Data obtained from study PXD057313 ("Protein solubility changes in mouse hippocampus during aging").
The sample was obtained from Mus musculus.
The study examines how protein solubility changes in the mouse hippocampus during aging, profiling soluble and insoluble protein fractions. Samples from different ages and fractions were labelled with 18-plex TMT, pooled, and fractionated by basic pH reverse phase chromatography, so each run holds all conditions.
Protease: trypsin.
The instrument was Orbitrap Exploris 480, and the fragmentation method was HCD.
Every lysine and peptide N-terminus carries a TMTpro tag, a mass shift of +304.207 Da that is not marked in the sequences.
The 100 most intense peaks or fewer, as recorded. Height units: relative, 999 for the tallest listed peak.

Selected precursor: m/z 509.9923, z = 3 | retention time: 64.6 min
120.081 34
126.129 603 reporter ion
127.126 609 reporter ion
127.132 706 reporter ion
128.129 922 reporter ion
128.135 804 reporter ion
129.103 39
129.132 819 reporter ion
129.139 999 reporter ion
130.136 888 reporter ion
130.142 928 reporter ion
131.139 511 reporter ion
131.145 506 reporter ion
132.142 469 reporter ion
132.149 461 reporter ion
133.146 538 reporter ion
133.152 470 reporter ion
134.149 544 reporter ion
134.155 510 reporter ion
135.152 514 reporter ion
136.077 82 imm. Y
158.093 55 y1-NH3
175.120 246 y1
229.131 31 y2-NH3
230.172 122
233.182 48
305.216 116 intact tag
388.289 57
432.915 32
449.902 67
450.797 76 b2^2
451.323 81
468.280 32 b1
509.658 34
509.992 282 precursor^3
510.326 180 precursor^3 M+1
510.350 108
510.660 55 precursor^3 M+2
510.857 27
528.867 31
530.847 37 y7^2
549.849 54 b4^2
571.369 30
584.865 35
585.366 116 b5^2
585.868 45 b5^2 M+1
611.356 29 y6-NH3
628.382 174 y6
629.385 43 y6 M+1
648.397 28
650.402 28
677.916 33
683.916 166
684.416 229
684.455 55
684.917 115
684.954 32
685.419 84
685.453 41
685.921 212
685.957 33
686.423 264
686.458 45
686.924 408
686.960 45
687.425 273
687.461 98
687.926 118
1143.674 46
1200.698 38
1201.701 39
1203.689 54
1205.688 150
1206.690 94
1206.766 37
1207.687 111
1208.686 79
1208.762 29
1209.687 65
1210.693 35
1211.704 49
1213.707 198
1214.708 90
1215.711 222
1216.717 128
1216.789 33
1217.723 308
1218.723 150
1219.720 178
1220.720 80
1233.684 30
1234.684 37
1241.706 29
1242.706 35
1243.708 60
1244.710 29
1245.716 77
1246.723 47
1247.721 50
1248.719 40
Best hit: YKPTALAR [high, 99%]
Calculated monoisotopic mass: 1526.9430 Da
Intensity explained: 70%
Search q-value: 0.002
Taxon: Mus musculus